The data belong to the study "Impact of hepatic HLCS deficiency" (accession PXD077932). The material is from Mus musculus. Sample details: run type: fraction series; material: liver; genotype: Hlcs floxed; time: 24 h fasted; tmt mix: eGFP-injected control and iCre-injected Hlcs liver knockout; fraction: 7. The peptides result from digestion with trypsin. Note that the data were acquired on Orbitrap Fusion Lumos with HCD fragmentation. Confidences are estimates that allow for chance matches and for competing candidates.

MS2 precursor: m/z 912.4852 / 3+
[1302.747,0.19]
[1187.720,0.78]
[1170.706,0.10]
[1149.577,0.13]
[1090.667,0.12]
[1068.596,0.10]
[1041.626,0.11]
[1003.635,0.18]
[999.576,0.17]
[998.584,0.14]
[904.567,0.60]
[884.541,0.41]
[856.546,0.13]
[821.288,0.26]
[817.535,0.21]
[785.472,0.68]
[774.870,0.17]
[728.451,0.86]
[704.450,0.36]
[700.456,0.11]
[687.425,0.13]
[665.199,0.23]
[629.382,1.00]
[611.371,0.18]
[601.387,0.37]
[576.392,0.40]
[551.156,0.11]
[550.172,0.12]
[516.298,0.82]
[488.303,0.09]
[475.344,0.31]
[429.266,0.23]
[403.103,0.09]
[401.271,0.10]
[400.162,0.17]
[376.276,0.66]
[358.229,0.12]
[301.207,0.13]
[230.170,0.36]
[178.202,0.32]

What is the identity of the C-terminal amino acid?
Lysine (K).

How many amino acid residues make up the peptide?
A total of 22 residues.

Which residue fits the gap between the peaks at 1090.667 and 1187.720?
The gap is 97.053, which matches proline (P), residue mass 97.053.

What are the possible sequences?
[TMT6plex]-AGASIVGVNC[Trioxidation]HFDPSVSLQTVK[TMT6plex], very likely, 90%

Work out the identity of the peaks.
230.170 → cleaved tag
301.207 → b1
358.229 → b2
376.276 → y1
400.162 → internal-HFD
401.271 → a3
403.103 → internal-NC[Trioxidation]H
429.266 → b3
475.344 → y2
488.303 → a4
516.298 → b4
550.172 → internal-NC[Trioxidation]HF
551.156 → internal-C[Trioxidation]HFD
576.392 → y3
601.387 → a5
611.371 → b5-H2O
629.382 → b5
687.425 → y4-NH3
700.456 → a6
704.450 → y4
728.451 → b6
774.870 → b13²⁺
785.472 → b7
817.535 → y5
856.546 → a8
884.541 → b8
904.567 → y6
998.584 → b9
1003.635 → y7
1090.667 → y8
1149.577 → b10
1187.720 → y9
1302.747 → y10

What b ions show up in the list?
b1, b2, b3, b4, b5, b6, b7, b8, b9, b10 and b13.

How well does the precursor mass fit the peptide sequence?
Theoretical m/z = 912.4861, thus error = -1.0 ppm.

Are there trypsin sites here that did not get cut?
None present.

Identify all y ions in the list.
y1, y2, y3, y4, y5, y6, y7, y8, y9 and y10.